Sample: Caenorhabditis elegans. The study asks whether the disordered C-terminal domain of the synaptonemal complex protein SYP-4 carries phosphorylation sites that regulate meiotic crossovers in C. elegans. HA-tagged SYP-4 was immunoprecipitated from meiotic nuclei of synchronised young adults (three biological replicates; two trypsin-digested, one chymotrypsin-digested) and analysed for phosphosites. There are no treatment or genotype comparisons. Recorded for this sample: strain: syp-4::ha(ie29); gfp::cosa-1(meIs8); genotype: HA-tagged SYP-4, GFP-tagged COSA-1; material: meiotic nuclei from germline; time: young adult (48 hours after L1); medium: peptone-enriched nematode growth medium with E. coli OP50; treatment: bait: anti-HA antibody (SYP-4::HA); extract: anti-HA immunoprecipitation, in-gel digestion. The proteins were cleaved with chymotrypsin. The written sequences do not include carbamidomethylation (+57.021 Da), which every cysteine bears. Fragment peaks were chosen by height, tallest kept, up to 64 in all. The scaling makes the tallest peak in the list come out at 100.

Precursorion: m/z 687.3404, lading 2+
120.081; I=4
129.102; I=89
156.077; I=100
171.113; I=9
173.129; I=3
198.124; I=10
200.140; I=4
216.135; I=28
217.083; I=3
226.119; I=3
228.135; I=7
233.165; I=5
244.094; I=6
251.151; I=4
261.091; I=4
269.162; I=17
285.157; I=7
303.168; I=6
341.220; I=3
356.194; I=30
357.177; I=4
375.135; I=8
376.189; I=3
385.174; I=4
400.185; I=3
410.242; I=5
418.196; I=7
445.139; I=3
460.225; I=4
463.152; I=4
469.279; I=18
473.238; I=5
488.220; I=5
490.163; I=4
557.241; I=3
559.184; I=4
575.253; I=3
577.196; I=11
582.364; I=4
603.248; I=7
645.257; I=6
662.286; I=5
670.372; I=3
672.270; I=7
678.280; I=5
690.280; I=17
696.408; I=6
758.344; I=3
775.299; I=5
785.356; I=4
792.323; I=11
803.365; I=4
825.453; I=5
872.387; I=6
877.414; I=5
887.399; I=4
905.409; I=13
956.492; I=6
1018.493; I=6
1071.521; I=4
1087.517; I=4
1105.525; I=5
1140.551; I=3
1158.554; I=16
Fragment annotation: 156.08 [y1 +H]; 269.16 [y2 +I]; 356.19 [y3 +S]; 469.28 [y4 +I]; 582.36 [y5 +I]; 696.41 [y6 +N]; 825.45 [y7 +E]; 956.49 [y8 +M]; 1071.52 [y9 +D]; 1158.55 [y10 +S]; 216.14 [b2 +SK]; 303.17 [b3 +S]; 418.20 [b4 +D]; 678.28 [b6 +ME]; 792.32 [b7 +N]; 905.41 [b8 +I]; 1018.49 [b9 +I]; 1105.53 [b10 +S]; 251.15 [y2-H2O]; 1140.55 [y10-H2O]; 198.12 [b2-H2O]; 285.16 [b3-H2O]; 400.19 [b4-H2O]; 775.30 [b7-NH3]; 887.40 [b8-H2O]; 1087.52 [b10-H2O]; 877.41 [a8]; 200.14 [internal-NI-CO]; 228.14 [internal-NI]; 244.09 [internal-EN]; 261.09 [internal-ME]; 341.22 [internal-NII]; 357.18 [internal-ENI]; 375.14 [internal-MEN]; 463.15 [internal-SDME]; 488.22 [internal-MENI]; 490.16 [internal-DMEN]
Putative IDs: {"SKSDMENIISIH": "confident"}
PTMs: none; Elemental formula: C57H96N16O21S; Cleavages seen: 10 of 11; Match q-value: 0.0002; Protein: Probable holocytochrome-c-type synthase (cchl-1, P53703); Protein's organism: Caenorhabditis elegans; Order not shown by the fragments: S1-K2